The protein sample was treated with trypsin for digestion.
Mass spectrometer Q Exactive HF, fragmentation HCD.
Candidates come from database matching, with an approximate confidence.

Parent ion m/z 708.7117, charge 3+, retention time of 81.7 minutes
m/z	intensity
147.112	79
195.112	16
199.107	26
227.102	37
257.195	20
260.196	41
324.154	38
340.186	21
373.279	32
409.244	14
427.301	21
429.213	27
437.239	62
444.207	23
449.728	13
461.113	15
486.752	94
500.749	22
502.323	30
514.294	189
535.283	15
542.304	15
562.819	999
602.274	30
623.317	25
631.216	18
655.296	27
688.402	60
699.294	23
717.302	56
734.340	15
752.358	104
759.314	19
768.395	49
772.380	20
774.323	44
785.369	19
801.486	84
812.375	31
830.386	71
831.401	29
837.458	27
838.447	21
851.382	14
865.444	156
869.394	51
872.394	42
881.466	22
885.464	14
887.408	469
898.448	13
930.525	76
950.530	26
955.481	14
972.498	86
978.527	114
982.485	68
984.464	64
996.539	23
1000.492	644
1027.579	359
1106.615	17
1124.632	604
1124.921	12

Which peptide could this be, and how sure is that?
KKDDDDLGIPPEIWELLK
Chance of being right: 0.99

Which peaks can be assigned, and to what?
y9++ = 562.819, b9 = 1000.492, y9 = 1124.632, b8 = 887.408, y8 = 1027.579, y8++ = 514.294, internal PPEIWE = 752.358, a9 = 972.498, y6 = 801.486, y1 = 147.112, y7 = 930.525, b7 = 830.386, b9-H2O = 982.485, internal IPPE = 437.239, y5 = 688.402, b6 = 717.302, b8-H2O = 869.394, internal PEIWEL = 768.395, y2 = 260.196, internal PPE = 324.154, internal PE = 227.102, y3 = 373.279, b7-H2O = 812.375, b5 = 602.274, y4 = 502.323, internal EIW = 429.213, internal PE-CO = 199.107, y16+++ = 623.317, b6-H2O = 699.294, b8++ = 444.207, b9++ = 500.749, internal PEI = 340.186, b2 = 257.195, y9-H2O = 1106.615, internal PP = 195.112, internal DDDD = 461.113